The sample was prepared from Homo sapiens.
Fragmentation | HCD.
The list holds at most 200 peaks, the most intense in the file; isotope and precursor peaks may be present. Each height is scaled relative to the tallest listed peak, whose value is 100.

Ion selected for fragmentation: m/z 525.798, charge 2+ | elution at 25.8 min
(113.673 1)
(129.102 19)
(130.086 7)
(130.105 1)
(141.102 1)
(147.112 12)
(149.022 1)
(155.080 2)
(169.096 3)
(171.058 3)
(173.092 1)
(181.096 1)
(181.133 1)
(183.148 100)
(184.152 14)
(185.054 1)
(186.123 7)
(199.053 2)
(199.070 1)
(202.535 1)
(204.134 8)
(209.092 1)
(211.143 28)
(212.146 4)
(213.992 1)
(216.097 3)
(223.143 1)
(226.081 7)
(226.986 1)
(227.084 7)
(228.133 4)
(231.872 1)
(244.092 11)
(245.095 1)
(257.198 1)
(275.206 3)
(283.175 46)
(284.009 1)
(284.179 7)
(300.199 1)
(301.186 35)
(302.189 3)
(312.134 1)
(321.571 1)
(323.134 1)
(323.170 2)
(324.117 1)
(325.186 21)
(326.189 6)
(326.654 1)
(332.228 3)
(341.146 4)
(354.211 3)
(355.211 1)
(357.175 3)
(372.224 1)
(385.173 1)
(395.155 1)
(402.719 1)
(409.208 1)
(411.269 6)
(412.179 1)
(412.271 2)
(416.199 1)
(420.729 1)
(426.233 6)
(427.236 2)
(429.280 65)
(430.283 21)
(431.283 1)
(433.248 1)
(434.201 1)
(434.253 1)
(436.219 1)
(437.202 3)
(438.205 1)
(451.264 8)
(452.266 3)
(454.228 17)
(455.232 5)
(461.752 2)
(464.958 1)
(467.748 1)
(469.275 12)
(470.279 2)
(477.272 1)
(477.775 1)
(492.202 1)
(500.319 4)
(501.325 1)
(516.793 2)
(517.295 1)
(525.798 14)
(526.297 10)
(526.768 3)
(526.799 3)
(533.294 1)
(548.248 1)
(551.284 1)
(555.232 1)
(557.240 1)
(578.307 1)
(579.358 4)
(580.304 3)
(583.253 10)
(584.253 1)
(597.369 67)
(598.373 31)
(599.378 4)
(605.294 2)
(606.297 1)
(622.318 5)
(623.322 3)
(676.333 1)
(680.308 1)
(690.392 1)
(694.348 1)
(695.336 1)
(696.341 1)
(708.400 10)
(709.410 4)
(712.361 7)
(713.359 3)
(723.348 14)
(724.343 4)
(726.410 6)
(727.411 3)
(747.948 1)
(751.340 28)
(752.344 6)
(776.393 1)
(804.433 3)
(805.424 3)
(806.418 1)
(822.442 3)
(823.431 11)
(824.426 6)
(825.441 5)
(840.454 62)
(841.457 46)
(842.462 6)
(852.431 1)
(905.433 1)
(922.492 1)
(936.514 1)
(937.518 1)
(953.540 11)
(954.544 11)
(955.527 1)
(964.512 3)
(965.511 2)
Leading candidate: PINEPAPGKK
How sure: 0.99
Modifications: none; Monoisotopic mass: 1049.5869 Da; Explained intensity: 79%; Bonds covered: 9 of 9; Organism: Homo sapiens; Observed mass: 1049.581 Da; Order not shown by the fragments: none
Fragment assignments:
* 183.148 = a2
* 597.369 = y6
* 429.280 = y4
* 840.454 = y8
* 283.175 = int PGK
* 841.457 = y8 iso1
* 598.373 = y6 iso1
* 211.143 = b2
* 325.186 = b3
* 430.283 = y4 iso1
* 129.102 = y1-H2O
* 454.228 = b4
* 184.152 = a2 iso1
* 525.798 = precursor 2+
* 147.112 = y1
* 953.540 = y9
* 954.544 = y9 iso1
* 823.431 = y8-NH3
* 244.092 = int NE
* 526.297 = precursor 2+ iso1
* 708.400 = y7-H2O
* 451.264 = int PAPGK
* 130.086 = y1-NH3
* 284.179 = int PGK iso1
* 226.081 = int NE-H2O
* 186.123 = int GK
* 426.233 = a4
* 411.269 = y4-H2O
* 326.189 = b3 iso1
* 842.462 = y8 iso2
* 726.410 = y7
* 622.318 = b6
* 455.232 = b4 iso1
* 500.319 = y5
* 228.133 = int IN
* 709.410 = y7-H2O iso1
* 212.146 = b2 iso1
* 341.146 = int NEP
* 599.378 = y6 iso2
* 727.411 = y7 iso1
* 526.799 = precursor 2+ iso2
* 452.266 = int PAPGK iso1
* 822.442 = y8-H2O
* 437.202 = b4-NH3
* 357.175 = int INE
* 216.097 = int NE-CO
* 275.206 = y2
* 354.211 = int APGK
* 169.096 = int PA
* 623.322 = b6 iso1
* 332.228 = y3
* 516.793 = precursor-H2O 2+
* 605.294 = b6-NH3
* 412.271 = y4-H2O iso1
* 427.236 = a4 iso1
* 323.170 = int PAPG
* 155.080 = int PG
* 606.297 = b6-NH3 iso1
* 936.514 = y9-NH3
* 141.102 = int PA-CO
* 412.179 = int NEPA
* 477.272 = y9 2+
* 477.775 = y9 2+ iso1
* 323.134 = int NEP-H2O
* 431.283 = y4 iso2
* 501.325 = y5 iso1
* 937.518 = y9-NH3 iso1
* 517.295 = precursor-H2O 2+ iso1
* 551.284 = b5
* 355.211 = int APGK iso1
* 130.105 = y1-H2O iso1
* 257.198 = y2-H2O
* 436.219 = b4-H2O
* 438.205 = b4-NH3 iso1
* 420.729 = y8 2+
* 776.393 = b8
* 245.095 = int NE iso1